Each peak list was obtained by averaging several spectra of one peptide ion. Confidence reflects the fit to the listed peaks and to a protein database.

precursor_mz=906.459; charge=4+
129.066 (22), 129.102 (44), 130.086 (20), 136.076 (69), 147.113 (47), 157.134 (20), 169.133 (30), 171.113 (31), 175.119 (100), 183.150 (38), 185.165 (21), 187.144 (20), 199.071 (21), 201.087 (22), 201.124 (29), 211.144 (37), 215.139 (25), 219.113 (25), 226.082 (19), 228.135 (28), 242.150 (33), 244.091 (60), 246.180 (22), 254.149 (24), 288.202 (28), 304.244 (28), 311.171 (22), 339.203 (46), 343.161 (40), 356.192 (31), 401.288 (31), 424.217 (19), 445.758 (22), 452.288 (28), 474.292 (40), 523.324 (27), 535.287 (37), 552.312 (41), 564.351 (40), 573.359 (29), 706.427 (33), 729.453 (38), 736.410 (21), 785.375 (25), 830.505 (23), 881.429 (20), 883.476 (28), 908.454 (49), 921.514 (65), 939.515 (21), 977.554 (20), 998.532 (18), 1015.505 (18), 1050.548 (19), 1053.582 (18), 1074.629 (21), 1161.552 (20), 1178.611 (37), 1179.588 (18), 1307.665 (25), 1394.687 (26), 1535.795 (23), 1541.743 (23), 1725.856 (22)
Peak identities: y1+ +R 175.119 | y2+ +L 288.202 | y3+ +L 401.288 | y4+ +Y 564.351 | y6+ +AA 706.427 | y8+ +SQ 921.514 | y9+ +E 1050.548 | y10+ +Q 1178.611 | y11+ +E 1307.665 | y12+ +S 1394.687 | y13+ +F 1541.743 | y15+ +AI 1725.856 | b8-H2O+ 881.429 | GAN(deam) internal 244.091 | GAN(deam)V internal 343.161 | immonium Y 136.076
Ranking: {"FHVQSSGRN(deam)EVTGAN(deam)VLVAIFSEQESQAAYLLR": "75%", "FHVQSSGR(cit)NEVTGAN(deam)VLVAIFSEQESQAAYLLR": "5%", "FHVQSSGR(cit)N(deam)EVTGANVLVAIFSEQESQAAYLLR": "5%"}
Protein match: ATP-dependent Clp protease ATP-binding subunit ClpA (clpA, P0ABH9) | Residues: 93-125 | Organism: Escherichia coli

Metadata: Sample species: Escherichia coli. Fragmentation was done with HCD.